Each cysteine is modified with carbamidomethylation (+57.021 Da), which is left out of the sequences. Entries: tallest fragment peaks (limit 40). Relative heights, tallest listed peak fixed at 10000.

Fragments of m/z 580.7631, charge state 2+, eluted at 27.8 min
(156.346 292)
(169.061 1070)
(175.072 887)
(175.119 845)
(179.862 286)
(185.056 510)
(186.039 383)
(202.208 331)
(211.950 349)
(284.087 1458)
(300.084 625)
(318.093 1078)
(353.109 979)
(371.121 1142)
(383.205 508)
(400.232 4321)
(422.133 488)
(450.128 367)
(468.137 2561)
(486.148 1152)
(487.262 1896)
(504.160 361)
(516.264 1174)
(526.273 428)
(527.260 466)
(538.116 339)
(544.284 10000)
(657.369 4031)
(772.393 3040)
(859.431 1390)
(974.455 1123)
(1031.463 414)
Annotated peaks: 175.12: y1, 400.23: y3, 487.26: y4, 544.28: y5, 657.37: y6, 772.39: y7, 859.43: y8, 974.46: y9, 1031.46: y10, 504.16: b5, 383.21: y3-NH3, 526.27: y5-H2O, 527.26: y5-NH3, 169.06: b2-H2O, 284.09: b3-H2O, 371.12: b4-H2O, 486.15: b5-H2O, 300.08: int. N[+0.9840]SD-H2O, 318.09: int. N[+0.9840]SD
Sequence: EGN[+0.9840]SDLGSPQR
Confidence: 99%
Next best: -
Modified residues: deamidation on N3; Explained intensity: 80%; Cleavages seen: 9 of 10; Neutral mass: 1159.512 Da; Order not fixed by the main ion series: P9-Q10

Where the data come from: The study's record names Ramazzottius varieornatus and Hypsibius exemplaris. Digestion enzyme: trypsin. How were the spectra acquired? On Orbitrap Exploris 480, using HCD.